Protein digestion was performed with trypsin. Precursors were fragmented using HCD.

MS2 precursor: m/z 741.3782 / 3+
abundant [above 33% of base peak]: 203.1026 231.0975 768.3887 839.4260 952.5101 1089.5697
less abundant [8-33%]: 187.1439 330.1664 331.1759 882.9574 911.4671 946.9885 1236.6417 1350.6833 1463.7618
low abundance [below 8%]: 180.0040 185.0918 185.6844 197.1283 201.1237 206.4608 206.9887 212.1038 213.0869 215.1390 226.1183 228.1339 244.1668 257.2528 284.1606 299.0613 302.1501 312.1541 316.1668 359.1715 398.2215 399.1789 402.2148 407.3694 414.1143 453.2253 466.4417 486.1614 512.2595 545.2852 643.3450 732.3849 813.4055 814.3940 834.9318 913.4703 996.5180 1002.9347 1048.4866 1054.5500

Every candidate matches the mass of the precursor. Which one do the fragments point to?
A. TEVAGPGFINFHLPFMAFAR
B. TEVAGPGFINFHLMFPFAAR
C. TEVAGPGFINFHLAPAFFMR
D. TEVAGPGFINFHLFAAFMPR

C, namely TEVAGPGFINFHLAPAFFMR.

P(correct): 99%
Identified fragments:
453.23	y3
768.39	y6
839.43	y7
952.51	y8
1089.57	y9
545.29	y9++
1236.64	y10
1350.68	y11
1463.76	y12
732.38	y12++
882.96	y15++
911.47	y16++
946.99	y17++
996.52	y18++
231.10	b2
330.17	b3
213.09	b2-H2O
312.15	b3-H2O
203.10	a2
212.10	int. GPG
226.12	int. AGP
228.13	int. IN
302.15	int. PGF
316.17	int. PAF
359.17	int. GPGF
398.22	int. FHL
399.18	int. NFH
512.26	int. INFH